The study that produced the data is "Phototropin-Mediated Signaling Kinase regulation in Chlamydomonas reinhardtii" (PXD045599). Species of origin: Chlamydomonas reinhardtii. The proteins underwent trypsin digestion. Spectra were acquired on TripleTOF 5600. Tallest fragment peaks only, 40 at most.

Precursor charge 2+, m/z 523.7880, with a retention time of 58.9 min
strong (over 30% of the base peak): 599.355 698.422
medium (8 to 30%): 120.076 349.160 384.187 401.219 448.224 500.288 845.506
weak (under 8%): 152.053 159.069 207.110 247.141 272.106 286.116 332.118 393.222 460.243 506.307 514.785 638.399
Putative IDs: {"NSFVVVPER": "99%"}
Modified residues: none | Molecular formula: C47H75N13O14 | Calculated mass: 1045.5556 Da | Precursor error: +5.5 ppm | Cleavages seen: 4 of 8 | Precursor neutral mass: 1045.561 Da | Order not fixed by the main ion series: N1-F3, P7-R9
Peak annotations: 599.36 is y5, 698.42 is y6, 500.29 is y4, 401.22 is y3, 448.22 is b4, 514.79 is precursor-18(2+)